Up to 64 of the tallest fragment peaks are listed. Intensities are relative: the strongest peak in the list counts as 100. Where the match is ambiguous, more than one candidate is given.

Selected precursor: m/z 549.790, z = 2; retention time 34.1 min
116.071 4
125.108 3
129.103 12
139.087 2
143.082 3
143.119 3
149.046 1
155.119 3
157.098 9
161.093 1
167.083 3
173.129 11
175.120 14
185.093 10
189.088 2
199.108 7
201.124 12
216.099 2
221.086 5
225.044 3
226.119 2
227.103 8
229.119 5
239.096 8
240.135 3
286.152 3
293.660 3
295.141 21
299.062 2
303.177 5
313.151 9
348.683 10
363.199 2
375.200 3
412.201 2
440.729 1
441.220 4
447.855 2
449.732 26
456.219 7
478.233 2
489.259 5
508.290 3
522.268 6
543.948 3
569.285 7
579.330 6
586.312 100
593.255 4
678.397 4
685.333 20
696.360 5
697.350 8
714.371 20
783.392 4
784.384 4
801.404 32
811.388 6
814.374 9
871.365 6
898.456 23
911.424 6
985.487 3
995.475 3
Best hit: LSPSQPWQR - 0.99
PTMs: none; Calculated monoisotopic mass: 1097.5618 Da; Share of listed intensity explained: 65%; From protein: Interleukin-23 subunit alpha (IL23A, Q9NPF7); Protein positions: 150-158; Residues whose order the peaks leave open: none
Fragment assignments:
y(1): 175.12
y(2): 303.18
y(3): 489.26
y(4): 586.31
y(4)++: 293.66
y(5): 714.37
y(6): 801.40
y(7): 898.46
y(7)++: 449.73
y(8): 985.49
b(2): 201.12
y(2)-NH3: 286.15
y(4)-NH3: 569.29
y(5)-NH3: 697.35
y(6)-H2O: 783.39
y(6)-NH3: 784.38
y(7)-H2O++: 440.73
y(7)-NH3++: 441.22
a(2): 173.13
SP-CO internal: 157.10
SP-H2O internal: 167.08
SP internal: 185.09
SQ internal: 216.10
QP internal: 226.12
PSQ-H2O internal: 295.14
PSQ internal: 313.15
QPW internal: 412.20

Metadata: The sample was sourced from Homo sapiens. Spectra were acquired by HCD fragmentation.